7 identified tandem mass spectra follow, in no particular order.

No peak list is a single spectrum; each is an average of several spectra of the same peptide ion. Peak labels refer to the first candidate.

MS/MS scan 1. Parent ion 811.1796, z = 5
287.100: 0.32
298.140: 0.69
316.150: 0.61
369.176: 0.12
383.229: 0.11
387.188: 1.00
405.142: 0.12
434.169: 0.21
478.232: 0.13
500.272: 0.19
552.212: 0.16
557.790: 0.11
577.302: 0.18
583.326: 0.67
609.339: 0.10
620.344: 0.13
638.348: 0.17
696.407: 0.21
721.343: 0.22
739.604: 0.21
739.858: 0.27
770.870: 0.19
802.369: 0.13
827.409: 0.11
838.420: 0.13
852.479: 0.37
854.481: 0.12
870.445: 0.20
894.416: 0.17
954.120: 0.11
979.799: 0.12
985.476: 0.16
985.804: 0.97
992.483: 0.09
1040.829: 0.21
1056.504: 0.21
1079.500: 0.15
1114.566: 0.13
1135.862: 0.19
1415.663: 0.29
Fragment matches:
y4: 478.23
y5: 577.30
y8: 870.45
y9: 985.48
y10: 1056.50
y13: 1415.66
y23^3: 838.42
y27^3: 985.80
y31^3: 1135.86
b3: 316.15
b4: 387.19
b5: 500.27
b3-H2O: 298.14
b4-H2O: 369.18
b8-NH3: 802.37
Leading candidate: DSLAIFGN(deam)DYPTEDGTGVRDYIHVMDLADGHVVAMEK [very likely]
Share of listed intensity explained: 52%

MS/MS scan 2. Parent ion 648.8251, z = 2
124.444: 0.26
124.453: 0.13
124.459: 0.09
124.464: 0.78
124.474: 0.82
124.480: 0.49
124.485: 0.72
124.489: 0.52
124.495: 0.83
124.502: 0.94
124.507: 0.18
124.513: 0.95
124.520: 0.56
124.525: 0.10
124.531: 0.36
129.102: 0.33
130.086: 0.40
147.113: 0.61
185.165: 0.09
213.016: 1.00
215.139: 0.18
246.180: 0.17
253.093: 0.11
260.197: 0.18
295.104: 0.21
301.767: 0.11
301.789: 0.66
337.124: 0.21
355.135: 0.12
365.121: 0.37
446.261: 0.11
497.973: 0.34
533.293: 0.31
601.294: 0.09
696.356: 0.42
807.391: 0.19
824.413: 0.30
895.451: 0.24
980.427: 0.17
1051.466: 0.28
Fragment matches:
y1: 147.11
y2: 246.18
y4: 446.26
y5: 533.29
y6: 696.36
b5: 601.29
b8: 980.43
b9: 1051.47
y1-H2O: 129.10
y1-NH3: 130.09
Leading candidate: ERSEVYSEAVK [near certain]
Share of listed intensity explained: 19%

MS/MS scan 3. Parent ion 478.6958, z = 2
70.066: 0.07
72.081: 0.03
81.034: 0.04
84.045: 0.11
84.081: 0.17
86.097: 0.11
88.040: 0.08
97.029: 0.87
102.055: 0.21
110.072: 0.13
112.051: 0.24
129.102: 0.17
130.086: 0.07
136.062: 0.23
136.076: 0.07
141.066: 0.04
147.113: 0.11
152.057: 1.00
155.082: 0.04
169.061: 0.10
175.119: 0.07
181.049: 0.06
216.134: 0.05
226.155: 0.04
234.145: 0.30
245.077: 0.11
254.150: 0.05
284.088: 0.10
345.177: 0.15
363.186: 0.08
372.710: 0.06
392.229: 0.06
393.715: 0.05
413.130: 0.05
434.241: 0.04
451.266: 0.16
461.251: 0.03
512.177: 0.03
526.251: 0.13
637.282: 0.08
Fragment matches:
y1: 147.11
y2: 234.15
y3: 363.19
y4: 526.25
y1-H2O: 129.10
y1-NH3: 130.09
y2-H2O: 216.13
y3-H2O: 345.18
y5-H2O: 637.28
b2-H2O: 169.06
b3-H2O: 284.09
b4-H2O: 413.13
a1: 102.06
E-H2O immonium: 84.05
K-NH3 immonium: 84.08
D immonium: 88.04
Y immonium: 136.08
Leading candidate: EGDEYESK [near certain]
Share of listed intensity explained: 36%

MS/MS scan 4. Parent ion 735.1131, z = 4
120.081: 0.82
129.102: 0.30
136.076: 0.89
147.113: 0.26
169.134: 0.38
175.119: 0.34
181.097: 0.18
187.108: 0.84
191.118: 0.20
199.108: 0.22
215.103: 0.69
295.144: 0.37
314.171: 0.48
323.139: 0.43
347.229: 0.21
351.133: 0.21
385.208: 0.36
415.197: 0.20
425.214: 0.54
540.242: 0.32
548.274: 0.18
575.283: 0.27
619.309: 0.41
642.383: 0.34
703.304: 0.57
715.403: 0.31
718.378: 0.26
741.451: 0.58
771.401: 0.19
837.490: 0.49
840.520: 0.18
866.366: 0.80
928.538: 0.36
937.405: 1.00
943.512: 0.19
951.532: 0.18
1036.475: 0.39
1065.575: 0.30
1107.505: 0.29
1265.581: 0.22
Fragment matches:
y1: 175.12
y3: 425.21
y4: 540.24
y5: 703.30
y6: 866.37
y7: 937.41
y8: 1036.48
y9: 1107.51
y11: 1265.58
b2: 215.10
b3: 314.17
b4: 385.21
b5: 548.27
b6: 619.31
b7: 718.38
a2: 187.11
internal PT-H2O: 181.10
internal PT: 199.11
internal PTFSAA: 575.28
F immonium: 120.08
Y immonium: 136.08
Leading candidate: DVVAYAVQN(deam)GIPVPTFSAAVAYYDSYR [near certain]
Share of listed intensity explained: 64%

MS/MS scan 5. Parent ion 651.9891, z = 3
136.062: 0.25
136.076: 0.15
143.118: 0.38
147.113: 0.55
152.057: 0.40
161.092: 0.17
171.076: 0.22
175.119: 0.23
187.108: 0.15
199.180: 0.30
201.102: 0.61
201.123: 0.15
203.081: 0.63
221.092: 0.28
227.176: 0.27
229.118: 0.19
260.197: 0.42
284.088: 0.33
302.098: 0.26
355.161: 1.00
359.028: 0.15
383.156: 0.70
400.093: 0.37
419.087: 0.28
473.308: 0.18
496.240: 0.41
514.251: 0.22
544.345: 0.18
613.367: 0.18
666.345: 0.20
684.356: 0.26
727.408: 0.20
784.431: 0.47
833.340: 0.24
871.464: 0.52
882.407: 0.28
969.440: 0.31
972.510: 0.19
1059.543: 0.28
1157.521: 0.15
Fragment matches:
y1: 147.11
y2: 260.20
y4: 473.31
y5: 544.35
y8: 882.41
y9: 969.44
y11: 1157.52
b3: 302.10
b5: 514.25
b7: 684.36
y6-H3PO4: 613.37
y7-H3PO4: 727.41
y8-H3PO4: 784.43
y9-H3PO4: 871.46
y10-H3PO4: 972.51
y11-H3PO4: 1059.54
b3-H2O: 284.09
b4-H2O: 383.16
b5-H2O: 496.24
b7-H2O: 666.35
internal LL-CO: 199.18
internal IS: 201.12
internal LL: 227.18
Leading candidate: EGDVLLGISTSGNS(ph)ANVIK [near certain]
Share of listed intensity explained: 55%

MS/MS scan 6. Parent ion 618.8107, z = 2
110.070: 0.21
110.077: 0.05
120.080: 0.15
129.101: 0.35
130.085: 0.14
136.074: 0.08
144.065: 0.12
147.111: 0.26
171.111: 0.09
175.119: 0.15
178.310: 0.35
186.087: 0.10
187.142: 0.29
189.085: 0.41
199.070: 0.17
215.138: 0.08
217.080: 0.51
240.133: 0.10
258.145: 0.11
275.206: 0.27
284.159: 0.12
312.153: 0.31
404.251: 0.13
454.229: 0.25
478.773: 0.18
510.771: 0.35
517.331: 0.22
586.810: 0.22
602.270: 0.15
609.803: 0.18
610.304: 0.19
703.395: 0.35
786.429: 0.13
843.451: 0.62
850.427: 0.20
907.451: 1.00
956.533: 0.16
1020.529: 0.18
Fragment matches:
y1: 147.11
y2: 275.21
y3: 404.25
y4: 517.33
y6: 703.40
y7: 850.43
y8: 907.45
y8^2: 454.23
y9: 1020.53
y9^2: 510.77
b2: 217.08
y1-H2O: 129.10
y1-NH3: 130.09
y7-CH4SO: 786.43
y8-CH4SO: 843.45
y9-CH4SO: 956.53
y9-CH4SO^2: 478.77
b2-H2O: 199.07
b3-H2O: 312.15
a2: 189.09
parent-CH4SO^2: 586.81
parent-H2O^2: 609.80
internal LG: 171.11
internal TL-CO: 187.14
internal TL: 215.14
internal EK-H2O: 240.13
internal EK: 258.15
parent-H2O^2 13C: 610.30
Leading candidate: DTLGM(ox)ADIEKK [near certain]
Share of listed intensity explained: 84%

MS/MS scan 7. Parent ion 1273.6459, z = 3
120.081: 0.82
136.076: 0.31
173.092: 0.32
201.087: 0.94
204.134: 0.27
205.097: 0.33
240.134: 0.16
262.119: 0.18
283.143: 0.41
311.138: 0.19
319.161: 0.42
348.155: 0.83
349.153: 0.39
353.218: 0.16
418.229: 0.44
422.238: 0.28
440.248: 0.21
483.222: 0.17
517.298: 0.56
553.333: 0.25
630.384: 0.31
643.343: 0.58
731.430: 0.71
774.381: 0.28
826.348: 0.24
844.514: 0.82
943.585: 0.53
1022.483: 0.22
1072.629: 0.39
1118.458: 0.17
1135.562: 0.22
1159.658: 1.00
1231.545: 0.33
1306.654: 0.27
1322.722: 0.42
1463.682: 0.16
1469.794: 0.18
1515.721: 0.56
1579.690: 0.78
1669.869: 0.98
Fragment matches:
y2: 204.13
y3: 319.16
y4: 418.23
y5: 517.30
y6: 630.38
y7: 731.43
y8: 844.51
y9: 943.59
y10: 1072.63
y11: 1159.66
y12: 1322.72
y13: 1469.79
y15: 1669.87
b2: 201.09
a2: 173.09
internal FY-CO: 283.14
internal FY: 311.14
internal AEF: 348.16
internal APLA: 353.22
F immonium: 120.08
Y immonium: 136.08
internal AEF 13C: 349.15
Leading candidate: EAPLAVELDHDKVMN(deam)MQVKAEFYSEVLTIVVDGK [very likely]
Share of listed intensity explained: 68%

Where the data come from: Organism(s): Escherichia coli. Ion dissociation was performed by HCD.